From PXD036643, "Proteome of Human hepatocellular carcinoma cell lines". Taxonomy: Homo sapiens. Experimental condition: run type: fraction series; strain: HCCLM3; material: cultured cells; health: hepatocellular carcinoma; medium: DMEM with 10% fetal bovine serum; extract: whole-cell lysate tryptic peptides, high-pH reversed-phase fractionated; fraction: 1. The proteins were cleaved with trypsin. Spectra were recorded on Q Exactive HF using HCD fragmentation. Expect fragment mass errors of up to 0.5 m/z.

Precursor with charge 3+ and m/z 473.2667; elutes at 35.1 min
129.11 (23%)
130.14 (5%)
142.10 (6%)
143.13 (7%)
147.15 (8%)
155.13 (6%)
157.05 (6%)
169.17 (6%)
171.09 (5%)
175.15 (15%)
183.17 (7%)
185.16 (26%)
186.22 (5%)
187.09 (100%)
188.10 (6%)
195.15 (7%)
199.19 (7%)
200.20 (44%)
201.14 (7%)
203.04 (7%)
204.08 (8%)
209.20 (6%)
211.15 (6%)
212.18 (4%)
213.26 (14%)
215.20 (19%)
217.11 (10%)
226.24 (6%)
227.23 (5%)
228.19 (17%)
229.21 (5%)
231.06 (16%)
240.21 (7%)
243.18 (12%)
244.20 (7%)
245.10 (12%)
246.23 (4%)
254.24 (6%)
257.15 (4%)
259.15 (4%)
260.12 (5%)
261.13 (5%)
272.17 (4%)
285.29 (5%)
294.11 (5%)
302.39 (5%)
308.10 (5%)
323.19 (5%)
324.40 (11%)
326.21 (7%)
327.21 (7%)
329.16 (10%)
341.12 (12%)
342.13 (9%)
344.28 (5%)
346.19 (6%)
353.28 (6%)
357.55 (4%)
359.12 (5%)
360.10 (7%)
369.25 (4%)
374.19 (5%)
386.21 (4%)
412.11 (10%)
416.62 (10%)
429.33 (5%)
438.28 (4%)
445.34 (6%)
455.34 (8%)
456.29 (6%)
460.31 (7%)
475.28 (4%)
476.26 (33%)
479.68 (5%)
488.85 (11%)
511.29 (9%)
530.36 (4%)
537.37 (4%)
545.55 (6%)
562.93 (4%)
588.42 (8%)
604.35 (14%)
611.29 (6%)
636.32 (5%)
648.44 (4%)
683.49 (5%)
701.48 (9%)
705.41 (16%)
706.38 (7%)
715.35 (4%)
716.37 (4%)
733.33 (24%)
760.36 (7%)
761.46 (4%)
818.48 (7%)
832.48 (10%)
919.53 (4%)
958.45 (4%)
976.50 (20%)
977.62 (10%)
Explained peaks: 129.11 y1-H2O+, 147.15 y1+, 187.09 b3++, 217.11 y2-NH3+, 231.06 b4++ or y4++, 329.16 y3-H2O+, 588.42 y6+, 701.48 y7+
Top candidate: KLMSC(+57.02)PLAGLISK
Probability: 55%
Competing matches: VHYGFILKAQNK (15%)
The fragments do not clearly separate these candidates.
Neutral mass: 1416.778 Da